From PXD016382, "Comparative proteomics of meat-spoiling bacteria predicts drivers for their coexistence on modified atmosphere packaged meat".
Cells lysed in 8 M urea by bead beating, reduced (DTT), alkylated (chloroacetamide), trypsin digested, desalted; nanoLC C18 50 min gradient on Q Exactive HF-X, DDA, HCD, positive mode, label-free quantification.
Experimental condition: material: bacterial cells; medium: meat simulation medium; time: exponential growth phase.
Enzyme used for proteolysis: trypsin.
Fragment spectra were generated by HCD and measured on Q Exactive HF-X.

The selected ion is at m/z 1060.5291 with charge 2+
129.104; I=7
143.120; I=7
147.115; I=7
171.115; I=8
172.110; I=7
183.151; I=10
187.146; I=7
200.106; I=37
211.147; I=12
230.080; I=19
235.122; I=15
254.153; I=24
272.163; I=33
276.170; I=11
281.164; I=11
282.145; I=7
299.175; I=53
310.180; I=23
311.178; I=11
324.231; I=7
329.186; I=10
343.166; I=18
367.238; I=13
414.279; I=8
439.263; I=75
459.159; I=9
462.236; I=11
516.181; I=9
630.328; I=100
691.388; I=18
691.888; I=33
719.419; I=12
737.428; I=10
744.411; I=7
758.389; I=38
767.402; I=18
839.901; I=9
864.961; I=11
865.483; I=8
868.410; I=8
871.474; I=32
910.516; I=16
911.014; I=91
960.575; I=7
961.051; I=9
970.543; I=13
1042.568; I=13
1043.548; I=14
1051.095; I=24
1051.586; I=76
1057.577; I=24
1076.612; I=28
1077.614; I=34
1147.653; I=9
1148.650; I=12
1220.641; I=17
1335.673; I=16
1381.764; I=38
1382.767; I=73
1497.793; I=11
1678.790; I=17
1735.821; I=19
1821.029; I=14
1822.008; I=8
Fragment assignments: 276.170 -> y2+, 462.236 -> y4+, 630.328 -> y6+, 758.389 -> y7+, 871.474 -> y8+, 970.543 -> y9+, 1057.577 -> y10+, 1220.641 -> y11+, 1335.673 -> y12+, 1678.790 -> y15+, 839.901 -> y15++, 1735.821 -> y16+, 868.410 -> y16++, 171.115 -> b2+, 272.163 -> b3+, 254.153 -> b3-H2O+, 367.238 -> b4-H2O+, 143.120 -> a2+, 459.159 -> PDMD internal
Rank 1: GITLGPDMDYSVIQPAGETR
P(correct): 99%
Calculated mass: 2119.0256 Da
Precursor mass error: +8.5 ppm
Bond coverage: 13 of 19
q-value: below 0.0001
Measured neutral mass: 2119.044 Da
Stretches of unproven order: G1-I2, P6-M8, P15-A16, G17-E18, T19-R20
Further peaks fit a co-eluting peptide: QAVPLLDPHAPLVGTGIEYK, charge 2, m/z 1059.60; its peaks: 147.115 -> y1+, 200.106 -> b2+, 299.175 -> b3+, 310.180 -> y2+, 737.428 -> b7+, 767.402 -> y7+, 1076.612 -> y10+, 1147.653 -> y11+, 1381.764 -> y13+